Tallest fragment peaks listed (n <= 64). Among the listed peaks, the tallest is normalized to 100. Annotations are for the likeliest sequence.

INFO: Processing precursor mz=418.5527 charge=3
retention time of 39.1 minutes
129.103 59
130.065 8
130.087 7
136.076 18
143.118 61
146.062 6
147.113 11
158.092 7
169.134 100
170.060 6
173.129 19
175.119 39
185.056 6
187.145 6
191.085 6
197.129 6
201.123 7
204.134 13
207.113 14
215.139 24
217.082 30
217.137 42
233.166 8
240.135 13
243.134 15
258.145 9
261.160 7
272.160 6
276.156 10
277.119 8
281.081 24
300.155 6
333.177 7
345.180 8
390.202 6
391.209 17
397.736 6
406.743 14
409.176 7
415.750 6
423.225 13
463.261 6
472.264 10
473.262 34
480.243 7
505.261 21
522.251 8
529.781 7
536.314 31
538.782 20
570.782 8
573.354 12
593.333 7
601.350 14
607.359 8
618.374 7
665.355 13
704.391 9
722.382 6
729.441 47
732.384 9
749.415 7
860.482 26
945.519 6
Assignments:
217.082	y2-CH4SO
217.137	a2
281.081	y2
345.180	y3-CH4SO
409.176	y3
473.262	y8-CH4SO++
505.261	y8++
538.782	y9-CH4SO++
570.782	y9++
704.391	a6
732.384	b6
945.519	y8-CH4SO
Ranking:
#1 LMSFRPIKM[+15.9949]D	0.75

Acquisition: Sample species: Homo sapiens. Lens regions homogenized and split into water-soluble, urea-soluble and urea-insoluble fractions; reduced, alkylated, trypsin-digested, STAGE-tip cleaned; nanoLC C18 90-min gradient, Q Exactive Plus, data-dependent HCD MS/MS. Protease for the digest: trypsin. Fragmented by HCD.